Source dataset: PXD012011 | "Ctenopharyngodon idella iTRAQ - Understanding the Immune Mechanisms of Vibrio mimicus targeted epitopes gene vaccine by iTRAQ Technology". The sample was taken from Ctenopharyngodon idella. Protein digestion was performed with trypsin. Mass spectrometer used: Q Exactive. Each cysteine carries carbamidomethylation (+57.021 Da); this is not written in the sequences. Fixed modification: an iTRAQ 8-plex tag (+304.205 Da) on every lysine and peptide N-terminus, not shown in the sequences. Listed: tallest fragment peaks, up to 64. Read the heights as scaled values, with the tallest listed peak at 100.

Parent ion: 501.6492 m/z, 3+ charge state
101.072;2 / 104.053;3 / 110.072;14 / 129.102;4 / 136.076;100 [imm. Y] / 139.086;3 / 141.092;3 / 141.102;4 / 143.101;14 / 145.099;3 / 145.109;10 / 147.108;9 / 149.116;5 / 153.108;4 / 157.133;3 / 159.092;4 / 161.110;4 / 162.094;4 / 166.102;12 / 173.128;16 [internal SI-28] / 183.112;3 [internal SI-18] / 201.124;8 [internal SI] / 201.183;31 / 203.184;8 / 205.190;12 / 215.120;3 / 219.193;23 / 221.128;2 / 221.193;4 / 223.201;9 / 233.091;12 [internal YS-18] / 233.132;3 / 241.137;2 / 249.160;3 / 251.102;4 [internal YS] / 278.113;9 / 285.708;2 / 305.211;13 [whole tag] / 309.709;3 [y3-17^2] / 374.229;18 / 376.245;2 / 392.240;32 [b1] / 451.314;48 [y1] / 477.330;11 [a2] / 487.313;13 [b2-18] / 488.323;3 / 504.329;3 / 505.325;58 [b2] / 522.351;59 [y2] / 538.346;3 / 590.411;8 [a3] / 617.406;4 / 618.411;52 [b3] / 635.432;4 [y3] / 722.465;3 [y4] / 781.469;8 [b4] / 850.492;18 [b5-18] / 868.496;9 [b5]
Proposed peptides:
1. SLLYSIAK 99%
Mods: only the fixed ones; Molecular formula: C56[13C]14H119N15[15N]2O18; Precursor error: -4.8 ppm; From protein: Malate dehydrogenase (MDH, B2LRS9); Location: 19-26; Peptide ends: one end was not made by the enzyme; Order not shown by the fragments: none